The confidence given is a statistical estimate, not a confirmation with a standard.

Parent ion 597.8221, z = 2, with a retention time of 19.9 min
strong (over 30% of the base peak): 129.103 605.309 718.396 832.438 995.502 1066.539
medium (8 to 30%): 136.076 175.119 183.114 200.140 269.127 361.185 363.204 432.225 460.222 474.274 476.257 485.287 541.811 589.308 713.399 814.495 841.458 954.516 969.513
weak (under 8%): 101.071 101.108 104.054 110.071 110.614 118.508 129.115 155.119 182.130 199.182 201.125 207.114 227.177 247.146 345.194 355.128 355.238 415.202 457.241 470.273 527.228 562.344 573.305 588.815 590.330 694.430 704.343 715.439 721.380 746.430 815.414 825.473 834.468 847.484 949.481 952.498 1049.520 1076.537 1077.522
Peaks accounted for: y1 +R (175.119), y3 +GE (361.185), y4 +I (474.274), y5 +M (605.309), y6 +L (718.396), y7 +N (832.438), y8 +Y (995.502), y9 +A (1066.539), b2 +KA (200.140), b3 +Y (363.204), b5 +NL (590.330), b6 +M (721.380), y4-NH3 (457.241), y7-NH3 (815.414), y9-NH3 (1049.520), b2-H2O (182.130), b2-NH3 (183.114), b3-H2O (345.194), b4-NH3 (460.222), b5-NH3 (573.305), b6-NH3 (704.343), a1 (101.108), prec-H2O²⁺ (588.815), prec-NH3²⁺ (589.308), Imm-M (104.054), Imm-R (129.115), Imm-Y (136.076)
Possible peptides:
1. KAYNLMIGER (99%)
Mods: none
Elemental formula: C52H87N15O15S
Calculated monoisotopic mass: 1193.6227 Da
Error: +5.8 ppm
Matched intensity: 59%
Backbone bonds with an ion: 8 of 9
Observed mass: 1193.630 Da
Residues the ladder does not order: G8-E9

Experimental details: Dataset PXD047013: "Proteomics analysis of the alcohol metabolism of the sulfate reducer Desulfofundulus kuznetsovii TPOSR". The sample was prepared from Desulfofundulus sp. TPOSR. The sample: strain: TPOSR (DSM 110707); genome: GCF_011393055.1; material: cells; treatment: lactate (20 mM) as electron donor; time: mid-exponential phase. The digesting enzyme was trypsin. Acquisition: HCD on Orbitrap Exploris 480.